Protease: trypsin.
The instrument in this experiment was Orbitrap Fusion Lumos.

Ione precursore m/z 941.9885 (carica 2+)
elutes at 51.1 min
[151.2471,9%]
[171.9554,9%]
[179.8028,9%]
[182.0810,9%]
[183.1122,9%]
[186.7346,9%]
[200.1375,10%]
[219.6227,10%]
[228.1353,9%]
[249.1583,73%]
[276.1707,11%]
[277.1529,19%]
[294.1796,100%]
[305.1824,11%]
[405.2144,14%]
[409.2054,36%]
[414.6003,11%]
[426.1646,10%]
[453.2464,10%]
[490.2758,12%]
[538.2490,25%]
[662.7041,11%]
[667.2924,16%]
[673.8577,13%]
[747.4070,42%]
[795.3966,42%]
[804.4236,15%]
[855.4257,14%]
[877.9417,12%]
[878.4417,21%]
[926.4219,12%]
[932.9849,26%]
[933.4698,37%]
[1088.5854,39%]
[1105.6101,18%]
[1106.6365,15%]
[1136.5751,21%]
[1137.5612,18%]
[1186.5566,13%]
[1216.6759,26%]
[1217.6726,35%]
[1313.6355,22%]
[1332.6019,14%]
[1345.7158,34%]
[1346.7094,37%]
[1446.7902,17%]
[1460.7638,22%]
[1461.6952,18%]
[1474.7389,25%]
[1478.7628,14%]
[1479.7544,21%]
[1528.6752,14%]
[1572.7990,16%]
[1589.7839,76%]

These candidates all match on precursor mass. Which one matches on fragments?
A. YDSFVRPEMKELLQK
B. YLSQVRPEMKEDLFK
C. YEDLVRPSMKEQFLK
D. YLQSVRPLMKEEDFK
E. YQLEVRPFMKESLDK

D
Tally of matched b and y ions: 0 for A, 6 for B, 0 for C, 15 for D and 2 for E.

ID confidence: 0.99
Peak assignments:
294.1796  y2
409.2054  y3
538.2490  y4
667.2924  y5
795.3966  y6
926.4219  y7
1136.5751  y9
1478.7628  y12
277.1529  b2
405.2144  b3
747.4070  b6
1088.5854  b9
1216.6759  b10
1345.7158  b11
1474.7389  b12
1589.7839  b13
276.1707  y2-18
1460.7638  y12-18
249.1583  a2
932.9849  precursor-18^2
933.4698  precursor-17^2
1217.6726  b10 iso1
1346.7094  b11 iso1
1479.7544  y12 iso1